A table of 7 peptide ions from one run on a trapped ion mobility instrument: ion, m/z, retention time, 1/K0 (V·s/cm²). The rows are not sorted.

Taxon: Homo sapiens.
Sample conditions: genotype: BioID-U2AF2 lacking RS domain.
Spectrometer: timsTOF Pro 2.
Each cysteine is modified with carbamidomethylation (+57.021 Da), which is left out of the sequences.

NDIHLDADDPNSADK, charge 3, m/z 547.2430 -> 1/K0 0.816, RT 38.4 min
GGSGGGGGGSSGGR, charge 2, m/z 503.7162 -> 1/K0 0.804, RT 6.7 min
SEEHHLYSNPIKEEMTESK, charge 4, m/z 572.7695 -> 1/K0 0.880, RT 41.5 min
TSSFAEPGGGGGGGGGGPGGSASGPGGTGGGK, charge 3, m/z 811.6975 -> 1/K0 0.940, RT 38.9 min
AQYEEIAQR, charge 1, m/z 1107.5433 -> 1/K0 1.422, RT 35.3 min
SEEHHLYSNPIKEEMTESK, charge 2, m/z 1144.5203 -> 1/K0 1.285, RT 41.6 min
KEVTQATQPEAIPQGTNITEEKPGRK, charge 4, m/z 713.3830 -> 1/K0 0.965, RT 41.4 min